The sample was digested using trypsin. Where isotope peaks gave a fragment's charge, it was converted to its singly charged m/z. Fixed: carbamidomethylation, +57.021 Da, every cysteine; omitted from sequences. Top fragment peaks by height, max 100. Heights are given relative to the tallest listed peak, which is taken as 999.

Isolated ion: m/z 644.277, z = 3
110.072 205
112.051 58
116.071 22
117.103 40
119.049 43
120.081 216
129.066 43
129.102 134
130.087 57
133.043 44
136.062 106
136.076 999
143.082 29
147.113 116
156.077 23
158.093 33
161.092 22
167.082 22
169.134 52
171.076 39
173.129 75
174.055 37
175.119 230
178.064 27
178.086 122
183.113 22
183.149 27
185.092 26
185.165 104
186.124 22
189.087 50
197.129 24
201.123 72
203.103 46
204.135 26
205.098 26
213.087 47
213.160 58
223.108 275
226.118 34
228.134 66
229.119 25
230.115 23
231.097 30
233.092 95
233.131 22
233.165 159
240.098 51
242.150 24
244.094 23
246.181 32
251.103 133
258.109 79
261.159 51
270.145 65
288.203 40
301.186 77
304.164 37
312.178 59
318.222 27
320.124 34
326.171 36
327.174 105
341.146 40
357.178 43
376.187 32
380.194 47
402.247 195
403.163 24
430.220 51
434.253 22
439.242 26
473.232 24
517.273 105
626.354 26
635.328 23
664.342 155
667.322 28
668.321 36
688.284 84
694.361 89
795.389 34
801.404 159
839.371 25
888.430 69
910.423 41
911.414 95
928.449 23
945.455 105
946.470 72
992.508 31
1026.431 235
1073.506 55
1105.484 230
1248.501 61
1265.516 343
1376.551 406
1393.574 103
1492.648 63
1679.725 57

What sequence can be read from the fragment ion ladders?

The precursor's neutral mass is 1929.809 Da, given m/z 644.277 and charge 3+.

y series, read from the C-terminus, beginning at water plus a proton (19.018):
y1 175.119: +156.101 = R
y2 288.203: +113.084 = L/I
y3 402.247: +114.044 = N
y4 517.273: +115.026 = D
y5 664.342: +147.069 = F
y6 801.404: +137.062 = H
y7 888.430: +87.026 = S
y8 945.455: +57.025 = G
y9 1105.484: +160.029 = C(+57.02)
y10 1265.516: +160.032 = C(+57.02)
y11 1393.574: +128.058 = Q
y12 1492.648: +99.074 = V
MH+ - last y ion: 438.17 = an open gap

From these steps alone: [438.17 Da]VQCCGSHFDNLR. Any L could be I.

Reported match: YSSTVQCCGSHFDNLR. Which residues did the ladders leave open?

438.17 Da is YSST, whose residues add up to 438.175.
Peptide mass: 1929.810 Da (calculated).

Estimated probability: 99%
Labelled peaks:
H immonium	110.07
F immonium	120.08
C(cam) immonium	133.04
Y immonium	136.08
y1-NH3	158.09
internal ST-CO	161.09
internal ST-H2O	171.08
internal TV-CO	173.13
y1	175.12
internal TV-H2O	183.11
internal ST	189.09
internal TV	201.12
a2	223.11
internal VQ	228.13
b2-H2O	233.09
b2	251.10
y2	288.20
b3-H2O	320.12
y3	402.25
y8++	473.23
y4	517.27
y5	664.34
y11-H2O++	688.28
y6	801.40
y7	888.43
y8	945.46
y9	1105.48
y10-NH3	1248.50
y10	1265.52
y11-NH3	1376.55
y11	1393.57
y12	1492.65